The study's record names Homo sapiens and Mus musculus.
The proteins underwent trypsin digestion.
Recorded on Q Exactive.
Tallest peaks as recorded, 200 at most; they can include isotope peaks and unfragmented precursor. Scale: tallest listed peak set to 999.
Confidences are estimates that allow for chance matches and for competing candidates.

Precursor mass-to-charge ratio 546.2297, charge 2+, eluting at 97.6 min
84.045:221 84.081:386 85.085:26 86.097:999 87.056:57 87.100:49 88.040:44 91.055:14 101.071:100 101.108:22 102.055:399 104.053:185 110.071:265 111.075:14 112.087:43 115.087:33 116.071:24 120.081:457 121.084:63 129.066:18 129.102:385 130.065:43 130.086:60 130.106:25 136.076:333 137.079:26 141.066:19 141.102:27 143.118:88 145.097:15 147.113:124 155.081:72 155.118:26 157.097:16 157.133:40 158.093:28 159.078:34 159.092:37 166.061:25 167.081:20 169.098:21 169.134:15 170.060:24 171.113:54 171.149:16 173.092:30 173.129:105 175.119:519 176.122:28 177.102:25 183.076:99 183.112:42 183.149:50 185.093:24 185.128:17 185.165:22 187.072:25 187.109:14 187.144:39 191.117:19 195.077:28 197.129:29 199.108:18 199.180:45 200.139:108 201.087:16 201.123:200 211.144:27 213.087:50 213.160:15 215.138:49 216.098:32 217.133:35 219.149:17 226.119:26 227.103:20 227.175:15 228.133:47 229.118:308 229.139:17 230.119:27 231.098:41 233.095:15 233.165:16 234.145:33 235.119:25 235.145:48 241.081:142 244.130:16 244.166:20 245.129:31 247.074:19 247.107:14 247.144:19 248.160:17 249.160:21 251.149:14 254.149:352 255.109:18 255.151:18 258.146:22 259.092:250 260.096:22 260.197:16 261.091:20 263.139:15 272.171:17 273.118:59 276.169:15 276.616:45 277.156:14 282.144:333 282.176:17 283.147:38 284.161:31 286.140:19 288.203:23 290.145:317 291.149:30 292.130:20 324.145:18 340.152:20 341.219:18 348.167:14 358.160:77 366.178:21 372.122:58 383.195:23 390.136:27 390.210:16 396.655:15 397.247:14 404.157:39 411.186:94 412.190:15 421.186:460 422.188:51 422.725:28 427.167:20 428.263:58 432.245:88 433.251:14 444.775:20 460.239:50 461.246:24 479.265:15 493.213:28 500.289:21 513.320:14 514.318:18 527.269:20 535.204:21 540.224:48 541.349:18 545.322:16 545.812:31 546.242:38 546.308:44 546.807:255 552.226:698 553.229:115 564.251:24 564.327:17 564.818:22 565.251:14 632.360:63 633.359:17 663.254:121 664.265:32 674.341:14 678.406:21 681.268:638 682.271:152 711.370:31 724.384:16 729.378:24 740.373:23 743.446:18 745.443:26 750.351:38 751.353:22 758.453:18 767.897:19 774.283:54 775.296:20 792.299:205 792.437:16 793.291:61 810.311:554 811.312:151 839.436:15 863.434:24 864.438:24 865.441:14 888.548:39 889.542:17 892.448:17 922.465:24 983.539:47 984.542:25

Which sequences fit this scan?
1. (pyro)-QAVEEMMDR (99%)

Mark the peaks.
175.119 (y1) | 290.145 (y2) | 421.186 (y3) | 552.226 (y4) | 276.616 (y4++) | 681.268 (y5) | 810.311 (y6) | 183.076 (b2) | 282.144 (b3) | 411.186 (b4) | 540.224 (b5) | 158.093 (y1-NH3) | 273.118 (y2-NH3) | 404.157 (y3-NH3) | 535.204 (y4-NH3) | 663.254 (y5-H2O) | 792.299 (y6-H2O) | 793.291 (y6-NH3) | 396.655 (y6-H2O++) | 84.045 (a1) | 155.081 (a2) | 254.149 (a3) | 143.118 (internal AV-CO) | 171.113 (internal AV) | 201.123 (internal VE-CO) | 229.118 (internal VE) | 231.098 (internal EE-CO) | 233.095 (internal EM-CO) | 241.081 (internal EE-H2O) | 247.074 (internal MD) | 259.092 (internal EE) | 261.091 (internal EM) | 340.152 (internal VEE-H2O) | 358.160 (internal VEE) | 88.040 (immonium D) | 101.071 (immonium Q) | 102.055 (immonium E) | 104.053 (immonium M) | 112.087 (immonium R-NH3) | 176.122 (y1 M+1) | 230.119 (internal VE M+1) | 255.151 (a3 M+1) | 260.096 (internal EE M+1) | 283.147 (b3 M+1) | 291.149 (y2 M+1) | 412.190 (b4 M+1) | 422.188 (y3 M+1) | 553.229 (y4 M+1) | 682.271 (y5 M+1) | 811.312 (y6 M+1)

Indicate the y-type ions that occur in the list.
y1, y2, y3, y4, y5 and y6.

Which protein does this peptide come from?
Shootin-1 (SHTN1, A0MZ66, Homo sapiens), residues 408 to 416; number of other genes with the same peptide: 1.

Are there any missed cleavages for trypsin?
Zero missed sites.